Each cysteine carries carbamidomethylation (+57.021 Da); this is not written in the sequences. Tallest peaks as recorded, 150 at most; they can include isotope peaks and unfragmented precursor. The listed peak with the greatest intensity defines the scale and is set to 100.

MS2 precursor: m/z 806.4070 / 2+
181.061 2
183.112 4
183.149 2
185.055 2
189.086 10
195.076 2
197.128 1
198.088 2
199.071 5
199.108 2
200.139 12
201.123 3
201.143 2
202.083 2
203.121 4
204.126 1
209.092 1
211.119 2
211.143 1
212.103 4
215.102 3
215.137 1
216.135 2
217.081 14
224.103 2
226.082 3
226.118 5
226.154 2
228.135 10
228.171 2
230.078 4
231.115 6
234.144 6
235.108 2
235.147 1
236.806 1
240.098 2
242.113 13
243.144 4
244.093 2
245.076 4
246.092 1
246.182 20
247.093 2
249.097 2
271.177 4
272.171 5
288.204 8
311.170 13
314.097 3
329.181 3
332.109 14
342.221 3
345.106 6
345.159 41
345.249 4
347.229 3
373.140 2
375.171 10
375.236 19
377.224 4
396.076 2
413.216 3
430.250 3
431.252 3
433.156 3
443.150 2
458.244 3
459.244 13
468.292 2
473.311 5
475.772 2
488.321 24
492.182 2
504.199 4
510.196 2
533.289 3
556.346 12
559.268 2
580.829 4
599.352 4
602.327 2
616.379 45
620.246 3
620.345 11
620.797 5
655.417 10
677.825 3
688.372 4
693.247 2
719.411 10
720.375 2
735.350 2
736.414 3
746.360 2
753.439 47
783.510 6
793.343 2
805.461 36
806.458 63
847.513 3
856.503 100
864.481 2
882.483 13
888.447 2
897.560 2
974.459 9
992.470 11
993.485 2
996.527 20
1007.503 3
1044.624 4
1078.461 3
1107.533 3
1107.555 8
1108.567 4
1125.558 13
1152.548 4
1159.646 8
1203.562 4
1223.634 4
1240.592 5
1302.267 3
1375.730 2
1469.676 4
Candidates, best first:
1. ATSEDFNKVM(+15.99)QVVK | very likely
Elemental formula: C69H114N18O24S
Explained intensity: 16%
Cleavages seen: 9 of 13
Assignments:
- 228.17: y2-H2O
- 242.11: b3-H2O
- 246.18: y2
- 345.25: y3
- 473.31: y4
- 504.20: b5
- 556.35: y5-CH4SO
- 620.35: y5
- 655.42: y6-CH4SO
- 719.41: y6
- 720.38: y12 2+
- 783.51: y7-CH4SO
- 847.51: y7
- 974.46: b9-H2O
- 992.47: b9
- 1044.62: y9-CH4SO
- 1159.65: y10-CH4SO
- 1203.56: b11-CH4SO
- 1223.63: y10
- 1375.73: y12-CH4SO

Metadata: Biological source: Homo sapiens. Sample details: strain: SupT1; material: Flag immunoprecipitate from cell lysate. Proteolytic enzyme: trypsin. The mass spectrometer was Q Exactive. Fragment m/z values are singly charged equivalents where a charge could be assigned, and as recorded otherwise.